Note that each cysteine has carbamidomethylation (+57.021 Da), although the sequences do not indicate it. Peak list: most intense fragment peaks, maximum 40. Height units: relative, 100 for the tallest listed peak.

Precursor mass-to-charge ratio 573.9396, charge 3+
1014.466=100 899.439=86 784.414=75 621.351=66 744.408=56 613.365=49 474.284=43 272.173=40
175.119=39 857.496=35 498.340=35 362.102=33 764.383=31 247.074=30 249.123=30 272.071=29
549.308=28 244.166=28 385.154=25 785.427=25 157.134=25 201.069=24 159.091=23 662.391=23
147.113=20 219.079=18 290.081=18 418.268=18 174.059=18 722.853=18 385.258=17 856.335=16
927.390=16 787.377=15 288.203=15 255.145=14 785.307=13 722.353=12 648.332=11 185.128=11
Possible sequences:
1. FEDQATAAAMLMTGIK + a sodium ion in place of a proton (+21.982 Da) (site open): 0.40
Fragment assignments:
147.113  y1+
249.123  a2+
418.268  y4+
549.308  y5+
662.391  y6+
722.353  y14++
722.853  y14++ iso1
785.307  b7+
927.390  b9+

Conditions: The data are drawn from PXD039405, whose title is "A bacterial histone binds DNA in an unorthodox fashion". The sample: organism: Bdellovibrio bacteriovorus; material: cells; extract: whole cell extract; method: Q Exactive, HCD, 120 min gradient. Proteins were cut into peptides with trypsin. Dissociation method: HCD.